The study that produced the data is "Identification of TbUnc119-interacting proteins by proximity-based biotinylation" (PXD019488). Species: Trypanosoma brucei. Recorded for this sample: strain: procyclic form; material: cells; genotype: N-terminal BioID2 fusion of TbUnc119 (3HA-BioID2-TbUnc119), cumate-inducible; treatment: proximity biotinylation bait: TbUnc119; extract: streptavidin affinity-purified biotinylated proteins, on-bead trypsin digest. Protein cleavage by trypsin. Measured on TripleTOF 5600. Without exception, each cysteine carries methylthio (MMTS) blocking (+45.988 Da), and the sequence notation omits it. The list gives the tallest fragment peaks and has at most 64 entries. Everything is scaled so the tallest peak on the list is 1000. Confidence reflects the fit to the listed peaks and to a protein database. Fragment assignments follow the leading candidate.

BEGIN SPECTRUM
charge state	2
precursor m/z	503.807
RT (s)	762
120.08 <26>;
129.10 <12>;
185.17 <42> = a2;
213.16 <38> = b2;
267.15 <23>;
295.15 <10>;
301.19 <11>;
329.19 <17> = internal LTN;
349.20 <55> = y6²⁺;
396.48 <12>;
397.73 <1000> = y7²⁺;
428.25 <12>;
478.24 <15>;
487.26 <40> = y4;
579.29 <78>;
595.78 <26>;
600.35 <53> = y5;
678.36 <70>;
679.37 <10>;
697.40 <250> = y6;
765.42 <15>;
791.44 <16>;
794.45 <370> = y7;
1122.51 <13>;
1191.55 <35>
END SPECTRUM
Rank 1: VLPPLTNPR
Posterior probability: 0.99
PTMs: none | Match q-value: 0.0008 | Organism: Trypanosoma brucei | Observed mass: 1005.599 Da